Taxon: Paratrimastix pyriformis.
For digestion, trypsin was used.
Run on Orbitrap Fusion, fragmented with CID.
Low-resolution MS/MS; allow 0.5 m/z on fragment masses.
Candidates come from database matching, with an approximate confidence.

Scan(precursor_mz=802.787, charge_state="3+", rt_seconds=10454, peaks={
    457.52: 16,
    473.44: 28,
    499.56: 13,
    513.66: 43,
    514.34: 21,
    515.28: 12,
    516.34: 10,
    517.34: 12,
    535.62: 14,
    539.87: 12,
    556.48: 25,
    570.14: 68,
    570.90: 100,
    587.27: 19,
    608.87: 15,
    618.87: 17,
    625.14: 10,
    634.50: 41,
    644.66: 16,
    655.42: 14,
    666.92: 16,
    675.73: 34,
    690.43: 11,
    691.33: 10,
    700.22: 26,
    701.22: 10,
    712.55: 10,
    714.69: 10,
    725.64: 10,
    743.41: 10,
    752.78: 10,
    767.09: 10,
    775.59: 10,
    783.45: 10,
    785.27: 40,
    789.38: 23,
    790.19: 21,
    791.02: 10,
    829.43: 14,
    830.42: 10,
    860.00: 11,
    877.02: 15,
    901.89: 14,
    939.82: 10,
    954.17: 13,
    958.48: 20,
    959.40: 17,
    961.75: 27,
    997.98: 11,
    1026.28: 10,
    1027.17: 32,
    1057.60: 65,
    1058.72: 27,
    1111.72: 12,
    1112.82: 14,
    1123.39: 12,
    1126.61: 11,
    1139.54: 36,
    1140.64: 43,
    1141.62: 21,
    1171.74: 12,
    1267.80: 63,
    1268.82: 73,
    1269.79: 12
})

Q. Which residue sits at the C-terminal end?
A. It is arginine (R).

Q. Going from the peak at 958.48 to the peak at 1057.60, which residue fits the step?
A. The separation is 99.12, consistent with valine (V) at residue mass 99.07.

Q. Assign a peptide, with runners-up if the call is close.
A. [+229.1629]-RPGDEELIPIVEELAEVLR - very strong

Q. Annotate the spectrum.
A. 513.66 b7++; 587.27 y5+; 618.87 b9++; 634.50 y11++; 655.42 b4+; 675.73 b10++; 700.22 y6+; 701.22 y6+ iso1; 789.38 b12++; 829.43 y7+; 958.48 y8+; 1057.60 y9+; 1058.72 y9+ iso1; 1139.54 b8+; 1267.80 y11+

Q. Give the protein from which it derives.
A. NAD kinase (PAPYR_7855, A0ABQ8UEG8), residues 70 to 88.